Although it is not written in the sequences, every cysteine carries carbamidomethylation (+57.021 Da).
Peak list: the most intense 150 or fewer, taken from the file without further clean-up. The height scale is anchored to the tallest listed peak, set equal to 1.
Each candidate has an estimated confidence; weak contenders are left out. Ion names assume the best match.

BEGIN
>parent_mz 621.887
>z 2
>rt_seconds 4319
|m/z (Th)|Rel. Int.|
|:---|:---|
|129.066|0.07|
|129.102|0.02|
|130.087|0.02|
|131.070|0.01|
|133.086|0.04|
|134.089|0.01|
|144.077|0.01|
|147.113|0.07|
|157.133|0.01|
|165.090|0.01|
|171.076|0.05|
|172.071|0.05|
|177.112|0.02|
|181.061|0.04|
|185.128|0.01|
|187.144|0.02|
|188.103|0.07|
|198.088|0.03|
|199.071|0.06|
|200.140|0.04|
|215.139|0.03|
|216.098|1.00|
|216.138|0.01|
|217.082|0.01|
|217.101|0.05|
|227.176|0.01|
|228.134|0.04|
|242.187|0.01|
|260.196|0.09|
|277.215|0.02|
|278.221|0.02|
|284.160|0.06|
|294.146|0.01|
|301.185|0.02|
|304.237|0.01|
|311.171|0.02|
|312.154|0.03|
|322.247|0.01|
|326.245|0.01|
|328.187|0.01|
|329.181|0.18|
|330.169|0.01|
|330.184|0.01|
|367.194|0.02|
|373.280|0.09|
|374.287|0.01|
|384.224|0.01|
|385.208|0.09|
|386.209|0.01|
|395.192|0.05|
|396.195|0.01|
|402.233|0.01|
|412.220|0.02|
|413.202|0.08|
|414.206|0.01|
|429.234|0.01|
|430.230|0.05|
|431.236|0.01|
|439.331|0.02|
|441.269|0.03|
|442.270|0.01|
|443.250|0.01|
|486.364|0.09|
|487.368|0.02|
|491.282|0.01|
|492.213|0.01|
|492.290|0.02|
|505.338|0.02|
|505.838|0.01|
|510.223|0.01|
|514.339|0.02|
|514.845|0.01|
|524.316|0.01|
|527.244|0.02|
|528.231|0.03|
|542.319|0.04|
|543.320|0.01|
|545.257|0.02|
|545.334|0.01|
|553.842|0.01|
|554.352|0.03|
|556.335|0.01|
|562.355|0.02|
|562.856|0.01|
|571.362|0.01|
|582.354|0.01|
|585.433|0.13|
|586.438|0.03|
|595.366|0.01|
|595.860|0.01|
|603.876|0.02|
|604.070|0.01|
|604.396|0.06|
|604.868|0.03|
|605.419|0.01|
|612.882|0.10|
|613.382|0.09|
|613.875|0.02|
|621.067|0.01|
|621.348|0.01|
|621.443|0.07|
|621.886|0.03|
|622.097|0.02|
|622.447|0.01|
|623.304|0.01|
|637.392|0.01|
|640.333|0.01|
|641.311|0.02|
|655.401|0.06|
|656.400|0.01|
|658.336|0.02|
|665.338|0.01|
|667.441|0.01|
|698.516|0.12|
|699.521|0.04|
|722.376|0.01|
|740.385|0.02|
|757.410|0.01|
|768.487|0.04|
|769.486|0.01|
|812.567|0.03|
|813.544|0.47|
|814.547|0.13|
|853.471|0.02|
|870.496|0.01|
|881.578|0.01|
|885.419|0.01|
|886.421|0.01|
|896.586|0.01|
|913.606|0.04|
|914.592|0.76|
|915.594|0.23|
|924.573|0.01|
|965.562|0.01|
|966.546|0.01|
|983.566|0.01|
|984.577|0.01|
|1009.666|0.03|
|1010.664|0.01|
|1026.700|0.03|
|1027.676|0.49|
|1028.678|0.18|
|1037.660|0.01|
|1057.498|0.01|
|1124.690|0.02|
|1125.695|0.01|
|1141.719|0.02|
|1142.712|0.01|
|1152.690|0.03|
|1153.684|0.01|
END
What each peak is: 147.113 -> y1 | 260.196 -> y2 | 373.280 -> y3 | 486.364 -> y4 | 585.433 -> y5 | 698.516 -> y6 | 813.544 -> y7 | 914.592 -> y8 | 1027.676 -> y9 | 514.339 -> y9^2 | 1141.719 -> y10 | 571.362 -> y10^2 | 216.098 -> b2 | 329.181 -> b3 | 430.230 -> b4 | 545.257 -> b5 | 658.336 -> b6 | 757.410 -> b7 | 870.496 -> b8 | 129.102 -> y1-18 | 130.087 -> y1-17 | 242.187 -> y2-18 | 896.586 -> y8-18 | 1009.666 -> y9-18 | 505.338 -> y9-18^2 | 1124.690 -> y10-17 | 562.355 -> y10-18^2 | 198.088 -> b2-18 | 199.071 -> b2-17 | 311.171 -> b3-18 | 312.154 -> b3-17 | 412.220 -> b4-18 | 413.202 -> b4-17 | 527.244 -> b5-18 | 528.231 -> b5-17 | 640.333 -> b6-18 | 641.311 -> b6-17 | 740.385 -> b7-17 | 853.471 -> b8-17 | 965.562 -> b9-18 | 966.546 -> b9-17 | 188.103 -> a2 | 301.185 -> a3 | 402.233 -> a4 | 612.882 -> precursor-18^2 | 621.886 -> precursor^2 | 187.144 -> int. LT-28 | 200.140 -> int. NL-28 | 215.139 -> int. LT | 217.082 -> int. TN[Deamidated] | 227.176 -> int. LL | 228.134 -> int. NL | 326.245 -> int. IVL | 328.187 -> int. N[Deamidated]IV | 429.234 -> int. TN[Deamidated]IV | 439.331 -> int. IVLL | 441.269 -> int. N[Deamidated]IVL | 443.250 -> int. LTN[Deamidated]I | 217.101 -> b2 13C | 330.184 -> b3 13C | 374.287 -> y3 13C | 414.206 -> b4-17 13C | 431.236 -> b4 13C | 442.270 -> int. N[Deamidated]IVL 13C | 487.368 -> y4 13C | 505.838 -> y9-18^2 13C | 514.845 -> y9^2 13C | 562.856 -> y10-18^2 13C | 586.438 -> y5 13C | 613.382 -> precursor-18^2 13C | 699.521 -> y6 13C | 814.547 -> y7 13C | 915.594 -> y8 13C | 1010.664 -> y9-18 13C | 1028.678 -> y9 13C | 1125.695 -> y10-17 13C
Leading candidate: TNLTN[Deamidated]IVLLLK
Match confidence: secure
Elemental formula: C57H103N13O17 | Monoisotopic mass: 1241.7595 Da | Explained intensity: 78% | Backbone bonds with an ion: 10 of 10 | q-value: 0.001 | From protein: Pre-mRNA-splicing factor ATP-dependent RNA helicase-like protein cdc28 (cdc28, Q10752) | Residues: 777-787 | Protein's organism: Schizosaccharomyces pombe | Residues the ladder does not order: none

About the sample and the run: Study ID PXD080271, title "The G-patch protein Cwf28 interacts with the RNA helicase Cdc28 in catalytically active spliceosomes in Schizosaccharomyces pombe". Taxon: Schizosaccharomyces pombe. Protein cleavage by trypsin. Instrument: LTQ Orbitrap Elite; fragmentation: HCD.